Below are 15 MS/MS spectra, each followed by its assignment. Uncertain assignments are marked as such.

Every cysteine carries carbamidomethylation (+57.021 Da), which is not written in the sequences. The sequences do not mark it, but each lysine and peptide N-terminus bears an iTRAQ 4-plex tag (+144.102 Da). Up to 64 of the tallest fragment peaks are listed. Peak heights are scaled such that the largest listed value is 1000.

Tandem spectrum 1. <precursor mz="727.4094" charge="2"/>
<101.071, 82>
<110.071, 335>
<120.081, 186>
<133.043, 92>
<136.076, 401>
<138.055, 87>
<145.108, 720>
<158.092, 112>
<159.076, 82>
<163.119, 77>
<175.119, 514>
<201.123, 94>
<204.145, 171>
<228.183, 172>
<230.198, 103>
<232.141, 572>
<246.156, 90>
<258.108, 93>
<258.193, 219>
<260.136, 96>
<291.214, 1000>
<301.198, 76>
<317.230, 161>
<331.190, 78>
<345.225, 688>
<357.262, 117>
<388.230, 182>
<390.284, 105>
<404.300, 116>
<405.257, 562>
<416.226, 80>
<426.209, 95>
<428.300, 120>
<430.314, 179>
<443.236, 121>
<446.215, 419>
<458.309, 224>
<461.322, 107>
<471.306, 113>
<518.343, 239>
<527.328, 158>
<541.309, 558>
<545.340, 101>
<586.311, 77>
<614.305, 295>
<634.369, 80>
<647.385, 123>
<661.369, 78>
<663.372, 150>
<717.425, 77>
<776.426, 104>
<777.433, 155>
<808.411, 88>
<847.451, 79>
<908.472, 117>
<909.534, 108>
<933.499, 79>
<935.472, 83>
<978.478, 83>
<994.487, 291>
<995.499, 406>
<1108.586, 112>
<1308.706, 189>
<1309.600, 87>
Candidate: SLISMEEINK as its M+2 isotope - 0.99
Formula: C57[13C]6H110N14[15N]2O20S; Theoretical neutral mass: 1450.7945 Da; Bonds covered: 9 of 9; Observed mass: 1452.804 Da (M+2 peak)
Matched peaks:
y1: 291.214
y2: 405.257
y3: 518.343
y4: 647.385
y5: 776.426
b1: 232.141
b2: 345.225
b3: 458.309
b4: 545.340
y2-NH3: 388.230
b4-H2O: 527.328
a1: 204.145
a2: 317.230
a3: 430.314
whole tag: 145.108
y5 isotope: 777.433

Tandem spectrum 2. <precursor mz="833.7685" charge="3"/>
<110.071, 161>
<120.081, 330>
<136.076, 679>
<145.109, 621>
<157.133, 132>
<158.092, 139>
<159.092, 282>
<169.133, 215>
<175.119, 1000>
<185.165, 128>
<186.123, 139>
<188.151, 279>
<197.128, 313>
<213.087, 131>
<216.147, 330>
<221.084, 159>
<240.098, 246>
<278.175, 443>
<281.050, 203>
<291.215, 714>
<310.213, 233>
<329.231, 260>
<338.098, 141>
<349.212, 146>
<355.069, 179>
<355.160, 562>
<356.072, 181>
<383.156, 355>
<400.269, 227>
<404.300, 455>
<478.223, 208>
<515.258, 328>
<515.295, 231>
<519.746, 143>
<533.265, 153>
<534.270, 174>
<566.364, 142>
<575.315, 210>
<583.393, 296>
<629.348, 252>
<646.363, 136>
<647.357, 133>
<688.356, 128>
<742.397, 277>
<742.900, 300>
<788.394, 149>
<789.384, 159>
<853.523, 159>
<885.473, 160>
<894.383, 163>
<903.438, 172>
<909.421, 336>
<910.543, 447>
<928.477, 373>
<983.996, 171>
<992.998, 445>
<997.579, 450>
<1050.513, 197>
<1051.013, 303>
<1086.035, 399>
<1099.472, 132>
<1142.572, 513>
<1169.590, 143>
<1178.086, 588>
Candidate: ALADESGLDTYSLSGGGGVPVLVR and a sodium ion in place of a proton (+21.982 Da), position not fixed by the fragments - 0.40
Observed mass: 2498.284 Da
Matched peaks:
y1: 175.119
y5: 583.393
y9: 853.523
y10: 910.543
y11: 997.579
y19 2+: 928.477
y20 2+: 992.998
y21 2+: 1050.513
y22 2+: 1086.035
y23 2+: 1142.572
b1: 216.147
b2: 329.231
b3: 400.269
b4: 515.295
b7: 788.394
y1-NH3: 158.092
y5-NH3: 566.364
y20-H2O 2+: 983.996
a1: 188.151
int PVL: 310.213
imm Y: 136.076
whole tag: 145.109
y21 2+ isotope: 1051.013

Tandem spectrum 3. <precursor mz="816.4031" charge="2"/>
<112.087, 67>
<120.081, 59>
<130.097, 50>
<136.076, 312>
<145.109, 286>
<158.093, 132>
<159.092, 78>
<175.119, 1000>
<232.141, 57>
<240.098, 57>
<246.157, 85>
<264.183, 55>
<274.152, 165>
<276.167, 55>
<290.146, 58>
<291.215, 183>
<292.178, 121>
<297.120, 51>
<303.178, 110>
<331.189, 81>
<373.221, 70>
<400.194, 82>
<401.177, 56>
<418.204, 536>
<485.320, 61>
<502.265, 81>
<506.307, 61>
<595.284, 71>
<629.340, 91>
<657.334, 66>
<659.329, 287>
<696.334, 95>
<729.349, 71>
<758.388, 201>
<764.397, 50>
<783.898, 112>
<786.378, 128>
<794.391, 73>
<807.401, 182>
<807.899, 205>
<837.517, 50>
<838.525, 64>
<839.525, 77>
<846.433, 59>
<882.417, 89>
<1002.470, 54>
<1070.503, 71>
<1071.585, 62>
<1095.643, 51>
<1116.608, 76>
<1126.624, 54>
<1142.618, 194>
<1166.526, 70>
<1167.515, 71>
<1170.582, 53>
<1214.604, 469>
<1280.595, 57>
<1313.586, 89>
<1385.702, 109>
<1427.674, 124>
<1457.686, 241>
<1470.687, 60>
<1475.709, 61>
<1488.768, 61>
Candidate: FLTEELSLDQDR plus a sodium ion in place of a proton (+21.982 Da), site not determined - 0.90
Observed mass: 1630.792 Da
Matched peaks:
y1: 175.119
y2: 290.146
y3: 418.204
y7: 846.433
b1: 292.178
b3: 506.307
b4: 657.334
b5: 786.378
b9: 1214.604
b11: 1457.686
y1-NH3: 158.093
y3-H2O: 400.194
y3-NH3: 401.177
a1: 264.183
a4: 629.340
parent-H2O 2+: 807.401
parent-NH3 2+: 807.899
imm R-NH3: 112.087
imm F: 120.081
whole tag: 145.109

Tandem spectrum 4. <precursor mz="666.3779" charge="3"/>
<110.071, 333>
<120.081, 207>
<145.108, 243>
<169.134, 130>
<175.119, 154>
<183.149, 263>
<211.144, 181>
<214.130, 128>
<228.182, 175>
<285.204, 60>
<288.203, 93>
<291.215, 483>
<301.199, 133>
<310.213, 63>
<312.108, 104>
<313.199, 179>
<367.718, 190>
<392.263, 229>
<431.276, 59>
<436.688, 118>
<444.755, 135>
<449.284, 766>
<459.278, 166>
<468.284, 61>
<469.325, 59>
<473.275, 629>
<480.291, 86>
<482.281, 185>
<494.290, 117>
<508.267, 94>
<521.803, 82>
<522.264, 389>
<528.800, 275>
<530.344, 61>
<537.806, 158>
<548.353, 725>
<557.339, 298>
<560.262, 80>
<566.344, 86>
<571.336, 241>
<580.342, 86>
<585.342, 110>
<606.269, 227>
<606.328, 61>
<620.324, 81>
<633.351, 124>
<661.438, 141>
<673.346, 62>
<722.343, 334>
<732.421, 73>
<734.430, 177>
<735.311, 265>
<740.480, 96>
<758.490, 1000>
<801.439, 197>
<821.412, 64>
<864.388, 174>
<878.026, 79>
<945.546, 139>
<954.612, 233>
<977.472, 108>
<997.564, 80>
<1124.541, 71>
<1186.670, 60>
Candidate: S[+79.9663]VSCLKPVPIVGTK - 0.99
Formula: C78[13C]9H154N20[15N]3O25PS; Theoretical neutral mass: 1996.1158 Da; Precursor mass error: -1.9 ppm; Bonds covered: 8 of 13; Observed mass: 1996.112 Da
Matched peaks:
y1: 291.215
y2: 392.263
y3: 449.284
y4: 548.353
y5: 661.438
y6: 758.490
y8: 954.612
b1: 312.108
b6 2+: 522.264
b8 2+: 620.324
y3-H2O: 431.276
y4-H2O: 530.344
y6-H2O: 740.480
b2-H3PO4: 313.199
b4-H3PO4: 560.262
b5-H3PO4: 673.346
b6-H3PO4: 945.546
b6-H3PO4 2+: 473.275
b7-H3PO4 2+: 521.803
b8-H3PO4 2+: 571.336
int PI-CO: 183.149
int PI: 211.144
int VPI: 310.213
int PIVGT: 468.284
int KPV: 469.325
int SCLK: 633.351
whole tag: 145.108

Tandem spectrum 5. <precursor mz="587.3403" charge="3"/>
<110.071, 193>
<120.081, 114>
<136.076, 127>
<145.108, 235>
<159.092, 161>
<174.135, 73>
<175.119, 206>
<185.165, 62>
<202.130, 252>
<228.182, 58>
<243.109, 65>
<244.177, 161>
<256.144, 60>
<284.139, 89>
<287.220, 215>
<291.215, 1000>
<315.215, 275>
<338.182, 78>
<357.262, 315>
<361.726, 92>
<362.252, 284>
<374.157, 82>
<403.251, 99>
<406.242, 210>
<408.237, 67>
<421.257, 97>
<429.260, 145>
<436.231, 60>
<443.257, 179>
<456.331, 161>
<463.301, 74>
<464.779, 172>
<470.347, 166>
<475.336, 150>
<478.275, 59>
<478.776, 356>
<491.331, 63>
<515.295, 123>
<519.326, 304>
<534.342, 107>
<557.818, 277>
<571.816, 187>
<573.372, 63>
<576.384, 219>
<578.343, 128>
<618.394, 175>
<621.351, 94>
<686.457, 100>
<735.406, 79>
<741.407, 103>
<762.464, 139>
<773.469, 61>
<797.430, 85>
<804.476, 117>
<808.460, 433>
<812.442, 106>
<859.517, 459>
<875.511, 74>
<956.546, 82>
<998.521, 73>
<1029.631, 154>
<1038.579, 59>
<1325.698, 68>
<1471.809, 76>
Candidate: YIILGSAVGGGYTAK as its M+2 isotope - 0.80
Observed mass: 1758.999 Da (M+2 peak)
Matched peaks:
y1: 291.215
y2: 362.252
y3: 463.301
y7: 797.430
b2: 421.257
b3: 534.342
b2-H2O: 403.251
b6-H2O: 773.469
imm Y: 136.076
whole tag: 145.108

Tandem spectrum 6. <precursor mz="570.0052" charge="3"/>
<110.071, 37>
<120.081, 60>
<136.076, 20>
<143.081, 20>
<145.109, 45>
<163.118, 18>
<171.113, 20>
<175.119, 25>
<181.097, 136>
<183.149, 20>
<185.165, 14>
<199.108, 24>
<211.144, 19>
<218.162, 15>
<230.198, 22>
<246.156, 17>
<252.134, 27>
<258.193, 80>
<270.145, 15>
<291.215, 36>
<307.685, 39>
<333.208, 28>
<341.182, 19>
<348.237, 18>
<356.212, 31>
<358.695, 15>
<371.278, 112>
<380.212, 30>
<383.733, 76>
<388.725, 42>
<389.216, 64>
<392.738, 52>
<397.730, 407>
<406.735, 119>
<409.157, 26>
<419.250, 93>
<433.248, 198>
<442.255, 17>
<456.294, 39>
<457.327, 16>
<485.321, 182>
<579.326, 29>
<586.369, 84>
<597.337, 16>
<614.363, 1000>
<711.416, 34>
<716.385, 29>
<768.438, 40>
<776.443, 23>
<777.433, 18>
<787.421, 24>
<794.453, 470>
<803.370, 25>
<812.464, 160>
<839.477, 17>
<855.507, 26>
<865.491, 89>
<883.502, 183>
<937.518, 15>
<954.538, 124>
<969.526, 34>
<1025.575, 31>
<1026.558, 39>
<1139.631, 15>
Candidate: TPILLGS[-18.0106]LAHQIYR - 0.40
Observed mass: 1706.994 Da
Matched peaks:
y1: 175.119
y4: 579.326
y5: 716.385
y5 2+: 358.695
y6: 787.421
y8: 969.526
y10: 1139.631
b1: 246.156
b3: 456.294
a1: 218.162
imm H: 110.071
imm Y: 136.076
whole tag: 145.109

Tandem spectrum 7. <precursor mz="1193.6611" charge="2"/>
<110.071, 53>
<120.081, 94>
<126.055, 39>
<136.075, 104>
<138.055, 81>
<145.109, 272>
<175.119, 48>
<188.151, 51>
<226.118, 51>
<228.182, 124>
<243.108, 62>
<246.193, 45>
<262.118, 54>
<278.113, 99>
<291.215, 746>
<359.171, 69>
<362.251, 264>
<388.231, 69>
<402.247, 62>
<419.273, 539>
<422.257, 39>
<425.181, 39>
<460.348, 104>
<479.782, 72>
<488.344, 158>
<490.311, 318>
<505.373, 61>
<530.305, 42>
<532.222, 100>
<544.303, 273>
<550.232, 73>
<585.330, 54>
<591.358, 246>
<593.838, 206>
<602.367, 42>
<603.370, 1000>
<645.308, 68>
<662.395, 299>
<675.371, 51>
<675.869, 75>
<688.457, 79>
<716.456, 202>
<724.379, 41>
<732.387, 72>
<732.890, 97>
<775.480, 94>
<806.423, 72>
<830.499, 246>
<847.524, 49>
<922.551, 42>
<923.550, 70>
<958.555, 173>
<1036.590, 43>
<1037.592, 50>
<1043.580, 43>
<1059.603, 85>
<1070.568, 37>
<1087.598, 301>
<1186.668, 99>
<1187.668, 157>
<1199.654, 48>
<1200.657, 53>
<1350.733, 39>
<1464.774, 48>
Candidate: AKDINQEVYNFLATAGAK as its M+1 isotope - 0.99
Formula: C99[13C]9H173N26[15N]3O31; Theoretical neutral mass: 2384.3065 Da; Bonds covered: 16 of 17; Observed mass: 2385.308 Da (M+1 peak)
Matched peaks:
y1: 291.215
y2: 362.251
y3: 419.273
y4: 490.311
y5: 591.358
y6: 662.395
y7: 775.480
y8: 922.551
y9: 1036.590
y10: 1199.654
b2: 488.344
b3: 603.370
b4: 716.456
b5: 830.499
b6: 958.555
b7: 1087.598
b8: 1186.668
b9 2+: 675.371
b10 2+: 732.387
y3-NH3: 402.247
b7-NH3: 1070.568
a1: 188.151
a2: 460.348
a4: 688.457
a7: 1059.603
int NQ: 243.108
int NF: 262.118
int YN: 278.113
int KD: 388.231
int YNF: 425.181
imm F: 120.081
imm Y: 136.075
whole tag: 145.109
b9 2+ isotope: 675.869
b10 2+ isotope: 732.890
y8 isotope: 923.550
y9 isotope: 1037.592
b8 isotope: 1187.668
y10 isotope: 1200.657

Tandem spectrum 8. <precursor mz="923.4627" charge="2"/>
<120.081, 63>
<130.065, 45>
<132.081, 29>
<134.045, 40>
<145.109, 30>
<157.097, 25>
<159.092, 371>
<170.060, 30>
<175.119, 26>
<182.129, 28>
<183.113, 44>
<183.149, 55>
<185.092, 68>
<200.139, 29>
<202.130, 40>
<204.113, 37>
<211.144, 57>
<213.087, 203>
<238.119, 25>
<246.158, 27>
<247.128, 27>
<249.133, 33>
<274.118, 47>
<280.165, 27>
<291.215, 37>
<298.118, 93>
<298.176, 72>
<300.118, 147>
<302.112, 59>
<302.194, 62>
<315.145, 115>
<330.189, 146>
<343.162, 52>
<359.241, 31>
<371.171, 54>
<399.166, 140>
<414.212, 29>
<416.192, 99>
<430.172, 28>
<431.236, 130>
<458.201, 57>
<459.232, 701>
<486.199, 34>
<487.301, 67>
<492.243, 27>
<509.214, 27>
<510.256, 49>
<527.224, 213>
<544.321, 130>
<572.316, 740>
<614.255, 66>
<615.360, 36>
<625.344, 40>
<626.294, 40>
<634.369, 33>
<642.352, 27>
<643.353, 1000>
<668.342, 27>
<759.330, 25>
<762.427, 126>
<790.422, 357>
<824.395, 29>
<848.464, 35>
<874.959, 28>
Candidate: GQELAFPLSPDWQVD - 0.98
Formula: C82[13C]3H124N19[15N]O26; Theoretical neutral mass: 1844.9067 Da; Precursor mass error: +2.3 ppm; Bonds covered: 8 of 14; Observed mass: 1844.911 Da; Termini: one end was not made by the enzyme
Matched peaks:
y1: 134.045
y6: 759.330
b1: 202.130
b2: 330.189
b3: 459.232
b4: 572.316
b5: 643.353
b6: 790.422
y3-H2O: 343.162
b5-H2O: 625.344
a2: 302.194
a3: 431.236
a4: 544.321
a5: 615.360
a6: 762.427
int SP-CO: 157.097
int PL-CO: 183.149
int SP: 185.092
int PL: 211.144
int PD: 213.087
int DW-CO: 274.118
int PLS-H2O: 280.165
int PLS: 298.176
int SPD: 300.118
int DW: 302.112
int WQ: 315.145
int PDW: 399.166
int WQV: 414.212
int DWQ: 430.172
int SPDW: 486.199
int PLSPD: 510.256
int PDWQ: 527.224
int PDWQV: 626.294
imm F: 120.081
imm W: 159.092
whole tag: 145.109

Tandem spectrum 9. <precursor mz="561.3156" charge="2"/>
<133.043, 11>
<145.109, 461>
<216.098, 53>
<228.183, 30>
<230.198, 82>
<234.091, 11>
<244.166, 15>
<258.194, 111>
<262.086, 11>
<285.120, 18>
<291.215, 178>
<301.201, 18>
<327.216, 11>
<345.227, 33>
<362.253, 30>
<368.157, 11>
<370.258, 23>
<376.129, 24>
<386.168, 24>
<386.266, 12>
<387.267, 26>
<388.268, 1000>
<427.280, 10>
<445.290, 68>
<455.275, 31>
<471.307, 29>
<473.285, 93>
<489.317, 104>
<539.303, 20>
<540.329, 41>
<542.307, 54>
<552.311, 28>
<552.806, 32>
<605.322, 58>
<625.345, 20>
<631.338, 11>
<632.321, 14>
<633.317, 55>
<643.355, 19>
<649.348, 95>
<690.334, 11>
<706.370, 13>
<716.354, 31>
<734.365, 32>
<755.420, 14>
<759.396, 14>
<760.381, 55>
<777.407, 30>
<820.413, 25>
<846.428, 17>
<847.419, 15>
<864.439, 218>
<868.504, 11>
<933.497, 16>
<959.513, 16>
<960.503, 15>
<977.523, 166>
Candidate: ISQCTPK - 0.99
Formula: C42[13C]6H84N12[15N]2O14S; Theoretical neutral mass: 1120.6154 Da; Precursor mass error: +1.1 ppm; Bonds covered: 6 of 6; Observed mass: 1120.617 Da; Termini: one end was not made by the enzyme
Matched peaks:
y1: 291.215
y2: 388.268
y3: 489.317
y4: 649.348
y5: 777.407
y6: 864.439
b1: 258.194
b2: 345.227
b3: 473.285
b4: 633.317
b5: 734.365
y2-H2O: 370.258
y3-H2O: 471.307
y4-H2O: 631.338
y4-NH3: 632.321
y5-H2O: 759.396
y5-NH3: 760.381
y6-H2O: 846.428
y6-NH3: 847.419
b2-H2O: 327.216
b3-H2O: 455.275
b5-H2O: 716.354
a1: 230.198
a3: 445.290
a4: 605.322
a5: 706.370
parent-H2O 2+: 552.311
parent-NH3 2+: 552.806
int SQ: 216.098
int CT-CO: 234.091
int CT: 262.086
int SQC: 376.129
imm C(cam): 133.043
whole tag: 145.109

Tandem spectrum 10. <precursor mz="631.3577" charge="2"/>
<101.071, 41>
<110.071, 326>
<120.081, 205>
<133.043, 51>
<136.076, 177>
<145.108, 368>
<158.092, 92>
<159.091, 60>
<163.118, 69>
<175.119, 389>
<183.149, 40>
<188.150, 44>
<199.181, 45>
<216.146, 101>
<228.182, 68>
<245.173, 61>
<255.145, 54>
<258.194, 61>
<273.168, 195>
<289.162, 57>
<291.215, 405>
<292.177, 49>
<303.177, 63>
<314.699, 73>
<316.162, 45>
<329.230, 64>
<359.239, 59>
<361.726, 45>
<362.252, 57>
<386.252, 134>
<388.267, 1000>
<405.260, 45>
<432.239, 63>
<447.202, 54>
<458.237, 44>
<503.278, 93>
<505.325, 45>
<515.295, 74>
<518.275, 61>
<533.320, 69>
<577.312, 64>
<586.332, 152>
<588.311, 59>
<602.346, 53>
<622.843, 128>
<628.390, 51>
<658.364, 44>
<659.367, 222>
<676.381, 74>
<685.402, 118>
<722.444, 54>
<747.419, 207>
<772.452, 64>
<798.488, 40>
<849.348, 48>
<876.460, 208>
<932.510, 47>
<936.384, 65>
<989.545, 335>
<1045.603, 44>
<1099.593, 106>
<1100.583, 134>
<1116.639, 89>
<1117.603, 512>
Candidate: QLEAVLMGTR - 0.99
Formula: C51[13C]3H96N15[15N]O16S; Theoretical neutral mass: 1260.6982 Da; Precursor mass error: +2.1 ppm; Bonds covered: 7 of 9; Observed mass: 1260.701 Da; Termini: one end was not made by the enzyme
Matched peaks:
y1: 175.119
y5: 577.312
y5 2+: 289.162
y6: 676.381
y7: 747.419
y8: 876.460
y9: 989.545
b1: 273.168
b2: 386.252
b3: 515.295
b4: 586.332
b5: 685.402
b6: 798.488
y1-NH3: 158.092
y3-NH3: 316.162
y4-NH3: 447.202
y6-H2O: 658.364
a1: 245.173
parent-NH3 2+: 622.843
imm Q: 101.071
whole tag: 145.108

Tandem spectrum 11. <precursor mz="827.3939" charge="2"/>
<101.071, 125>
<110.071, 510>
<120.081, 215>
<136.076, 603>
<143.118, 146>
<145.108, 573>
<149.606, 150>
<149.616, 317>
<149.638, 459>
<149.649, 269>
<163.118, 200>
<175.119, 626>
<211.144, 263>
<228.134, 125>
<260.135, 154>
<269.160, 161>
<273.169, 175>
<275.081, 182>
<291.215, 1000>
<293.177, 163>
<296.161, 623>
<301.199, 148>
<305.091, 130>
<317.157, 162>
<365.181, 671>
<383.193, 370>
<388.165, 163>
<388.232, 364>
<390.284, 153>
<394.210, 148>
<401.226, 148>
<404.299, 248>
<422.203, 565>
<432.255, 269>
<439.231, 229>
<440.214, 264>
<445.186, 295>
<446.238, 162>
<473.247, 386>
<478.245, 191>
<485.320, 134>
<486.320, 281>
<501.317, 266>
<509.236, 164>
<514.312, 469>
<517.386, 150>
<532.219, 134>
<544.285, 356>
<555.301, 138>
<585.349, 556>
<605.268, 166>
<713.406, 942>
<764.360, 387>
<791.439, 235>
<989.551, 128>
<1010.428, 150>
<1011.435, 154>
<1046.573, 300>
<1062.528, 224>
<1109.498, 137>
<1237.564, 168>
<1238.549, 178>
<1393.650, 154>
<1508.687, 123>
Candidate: DGVGAVMDSMELER as its M+1 isotope - 0.99
Formula: C64[13C]3H113N18[15N]O25S2; Theoretical neutral mass: 1651.7667 Da; Bonds covered: 8 of 13; Observed mass: 1652.773 Da (M+1 peak)
Matched peaks:
y1: 175.119
y6: 764.360
y8: 1010.428
y9: 1109.498
y11: 1237.564
y13: 1393.650
b1: 260.135
b2: 317.157
b4: 473.247
b5: 544.285
a3: 388.232
whole tag: 145.108
y8 isotope: 1011.435

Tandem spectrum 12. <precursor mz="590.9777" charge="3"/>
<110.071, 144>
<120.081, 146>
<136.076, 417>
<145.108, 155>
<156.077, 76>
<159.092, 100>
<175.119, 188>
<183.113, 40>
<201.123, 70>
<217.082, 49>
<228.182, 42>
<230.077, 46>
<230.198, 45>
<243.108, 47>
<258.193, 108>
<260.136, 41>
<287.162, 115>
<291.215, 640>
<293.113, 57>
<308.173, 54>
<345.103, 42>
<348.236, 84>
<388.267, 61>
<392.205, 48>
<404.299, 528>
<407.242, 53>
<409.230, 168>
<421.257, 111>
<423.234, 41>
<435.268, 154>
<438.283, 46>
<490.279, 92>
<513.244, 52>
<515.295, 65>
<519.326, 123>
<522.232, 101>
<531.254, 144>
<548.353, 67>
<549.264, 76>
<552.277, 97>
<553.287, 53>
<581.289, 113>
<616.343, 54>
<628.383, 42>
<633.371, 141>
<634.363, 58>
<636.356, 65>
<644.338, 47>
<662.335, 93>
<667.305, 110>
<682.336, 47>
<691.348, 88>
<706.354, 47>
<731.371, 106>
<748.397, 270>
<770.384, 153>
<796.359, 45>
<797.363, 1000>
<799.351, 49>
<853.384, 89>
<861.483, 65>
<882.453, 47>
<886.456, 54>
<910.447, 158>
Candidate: YVFTDISYNIPHR as its M+2 isotope - 0.75
Observed mass: 1769.911 Da (M+2 peak)
Matched peaks:
y1: 175.119
y3: 409.230
y5: 636.356
y7: 886.456
y12 2+: 731.371
b1: 308.173
b2: 407.242
b5: 770.384
y3-NH3: 392.205
imm H: 110.071
imm F: 120.081
imm Y: 136.076
whole tag: 145.108

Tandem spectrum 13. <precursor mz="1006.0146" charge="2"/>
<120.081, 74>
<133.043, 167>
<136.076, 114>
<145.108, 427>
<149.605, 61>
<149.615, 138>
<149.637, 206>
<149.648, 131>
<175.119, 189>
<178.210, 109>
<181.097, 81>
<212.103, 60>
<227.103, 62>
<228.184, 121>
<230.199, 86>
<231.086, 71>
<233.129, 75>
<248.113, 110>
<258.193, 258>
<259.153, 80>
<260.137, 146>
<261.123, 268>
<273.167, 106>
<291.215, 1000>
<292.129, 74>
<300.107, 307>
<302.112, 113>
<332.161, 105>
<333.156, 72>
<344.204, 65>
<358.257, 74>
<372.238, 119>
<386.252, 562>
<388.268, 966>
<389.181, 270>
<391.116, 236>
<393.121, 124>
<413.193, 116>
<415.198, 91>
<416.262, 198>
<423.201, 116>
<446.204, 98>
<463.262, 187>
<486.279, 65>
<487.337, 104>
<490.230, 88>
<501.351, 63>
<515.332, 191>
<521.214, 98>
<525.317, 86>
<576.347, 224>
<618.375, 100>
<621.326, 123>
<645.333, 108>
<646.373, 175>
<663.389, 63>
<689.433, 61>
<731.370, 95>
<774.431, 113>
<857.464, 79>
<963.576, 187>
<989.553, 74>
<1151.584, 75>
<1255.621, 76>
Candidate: ITGVTEN[+0.9840]GSCASILGDK - 0.90
Formula: C78[13C]6H143N21[15N]2O31S; Theoretical neutral mass: 2010.0183 Da; Precursor mass error: -1.8 ppm; Bonds covered: 8 of 16; Observed mass: 2010.015 Da
Matched peaks:
y1: 291.215
y3: 463.262
y4: 576.347
y5: 689.433
y10: 1151.584
b1: 258.193
b3: 416.262
b4: 515.332
a1: 230.199
a3: 388.268
a4: 487.337
imm C(cam): 133.043
whole tag: 145.108

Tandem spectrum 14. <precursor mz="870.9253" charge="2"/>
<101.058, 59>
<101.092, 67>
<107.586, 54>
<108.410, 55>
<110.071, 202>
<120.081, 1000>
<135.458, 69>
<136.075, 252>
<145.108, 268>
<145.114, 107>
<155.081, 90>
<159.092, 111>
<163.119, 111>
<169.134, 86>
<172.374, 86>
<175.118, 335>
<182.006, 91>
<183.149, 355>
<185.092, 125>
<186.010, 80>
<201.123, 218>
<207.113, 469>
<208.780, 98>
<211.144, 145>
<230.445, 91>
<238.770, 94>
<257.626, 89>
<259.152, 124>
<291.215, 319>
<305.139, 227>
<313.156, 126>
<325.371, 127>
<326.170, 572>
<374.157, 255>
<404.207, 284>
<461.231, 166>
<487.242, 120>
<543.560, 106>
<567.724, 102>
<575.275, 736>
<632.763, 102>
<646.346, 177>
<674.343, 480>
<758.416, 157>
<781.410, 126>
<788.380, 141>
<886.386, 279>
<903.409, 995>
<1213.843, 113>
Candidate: CVGNVNDPIDLSFF - 0.99
Formula: C75[13C]3H117N18[15N]O24S; Theoretical neutral mass: 1739.8311 Da; Precursor mass error: +2.9 ppm; Bonds covered: 8 of 13; Observed mass: 1739.836 Da; Termini: one end was not made by the enzyme
Matched peaks:
y2: 313.156
b1: 305.139
b2: 404.207
b3: 461.231
b4: 575.275
b5: 674.343
b6: 788.380
b7: 903.409
b7-NH3: 886.386
a5: 646.346
int PI-CO: 183.149
int LS: 201.123
int PI: 211.144
int DPI: 326.170
imm F: 120.081
whole tag: 145.108

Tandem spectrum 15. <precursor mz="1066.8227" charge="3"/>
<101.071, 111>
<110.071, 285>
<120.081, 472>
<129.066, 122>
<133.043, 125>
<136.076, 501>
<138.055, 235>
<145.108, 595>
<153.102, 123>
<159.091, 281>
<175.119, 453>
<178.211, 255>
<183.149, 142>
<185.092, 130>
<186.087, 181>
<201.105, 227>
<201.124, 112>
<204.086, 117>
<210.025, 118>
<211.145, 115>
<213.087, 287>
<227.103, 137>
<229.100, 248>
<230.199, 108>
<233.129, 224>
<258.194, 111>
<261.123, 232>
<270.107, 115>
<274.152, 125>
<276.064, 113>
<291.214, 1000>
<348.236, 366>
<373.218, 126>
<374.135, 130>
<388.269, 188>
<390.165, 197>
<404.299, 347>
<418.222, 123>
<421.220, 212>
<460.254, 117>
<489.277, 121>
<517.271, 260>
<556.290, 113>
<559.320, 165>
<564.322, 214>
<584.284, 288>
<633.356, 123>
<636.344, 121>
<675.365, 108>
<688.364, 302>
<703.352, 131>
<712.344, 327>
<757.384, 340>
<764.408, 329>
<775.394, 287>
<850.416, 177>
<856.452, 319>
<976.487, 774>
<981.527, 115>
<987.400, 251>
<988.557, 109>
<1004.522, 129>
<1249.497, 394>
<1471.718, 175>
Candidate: EFYQCDFDIAGQFDPMIPDAECLK as its M+1 isotope - 0.90
Formula: C137[13C]6H209N31[15N]2O44S3; Theoretical neutral mass: 3196.4435 Da; Bonds covered: 10 of 23; Observed mass: 3197.446 Da (M+1 peak)
Matched peaks:
y1: 291.214
y2: 404.299
y5: 764.408
y7: 976.487
b1: 274.152
b2: 421.220
b3: 584.284
b4: 712.344
b6: 987.400
b8: 1249.497
y4-H2O: 675.365
a3: 556.290
imm Q: 101.071
imm F: 120.081
imm C(cam): 133.043
imm Y: 136.076
whole tag: 145.108

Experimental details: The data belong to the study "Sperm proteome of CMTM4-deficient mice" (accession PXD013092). The analysed material came from Mus musculus. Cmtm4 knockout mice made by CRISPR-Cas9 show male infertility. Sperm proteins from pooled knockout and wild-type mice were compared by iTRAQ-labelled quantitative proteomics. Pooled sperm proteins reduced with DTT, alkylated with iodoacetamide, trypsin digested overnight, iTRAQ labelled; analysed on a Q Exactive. Recorded for this sample: material: sperm; itraq mix: Cmtm4 knockout and wild type. The protease here was trypsin. Run on Q Exactive.